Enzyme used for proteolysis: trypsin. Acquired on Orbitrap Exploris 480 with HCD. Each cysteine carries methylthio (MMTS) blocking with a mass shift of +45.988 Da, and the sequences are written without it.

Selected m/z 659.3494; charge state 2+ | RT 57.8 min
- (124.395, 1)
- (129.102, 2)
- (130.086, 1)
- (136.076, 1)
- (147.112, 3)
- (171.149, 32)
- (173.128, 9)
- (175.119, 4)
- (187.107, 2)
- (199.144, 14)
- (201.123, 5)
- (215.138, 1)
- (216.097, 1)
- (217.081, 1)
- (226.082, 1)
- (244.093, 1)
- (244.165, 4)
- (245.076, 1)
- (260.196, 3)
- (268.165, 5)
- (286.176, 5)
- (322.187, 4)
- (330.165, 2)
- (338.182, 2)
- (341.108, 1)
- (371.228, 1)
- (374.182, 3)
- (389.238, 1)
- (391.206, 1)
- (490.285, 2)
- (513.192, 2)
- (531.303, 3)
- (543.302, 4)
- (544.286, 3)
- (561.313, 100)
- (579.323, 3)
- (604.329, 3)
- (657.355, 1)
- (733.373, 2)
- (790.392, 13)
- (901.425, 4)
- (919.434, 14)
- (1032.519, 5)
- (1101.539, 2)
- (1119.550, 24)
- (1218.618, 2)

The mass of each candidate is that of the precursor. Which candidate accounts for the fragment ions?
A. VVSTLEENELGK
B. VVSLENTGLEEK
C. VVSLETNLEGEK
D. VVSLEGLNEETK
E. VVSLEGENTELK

Choose E, VVSLEGENTELK. Ion types: b and y; matched: 6 for A, 8 for B, 8 for C, 9 for D and 13 for E.

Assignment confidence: 99%
Peak identities: 171.149 -> a2 | 1119.550 -> y10 | 919.434 -> y8 | 199.144 -> b2 | 790.392 -> y7 | 173.128 -> internal SL-CO | 268.165 -> b3-H2O | 286.176 -> b3 | 201.123 -> internal SL | 1032.519 -> y9 | 901.425 -> y8-H2O | 147.112 -> y1 | 260.196 -> y2 | 604.329 -> y5 | 129.102 -> y1-H2O | 490.285 -> y4 | 1101.539 -> y10-H2O | 187.107 -> internal VS | 330.165 -> internal SLE | 733.373 -> y6 | 1218.618 -> y11 | 389.238 -> y3 | 130.086 -> y1-NH3 | 216.097 -> internal NT | 226.082 -> internal EN-H2O | 371.228 -> y3-H2O | 244.093 -> internal EN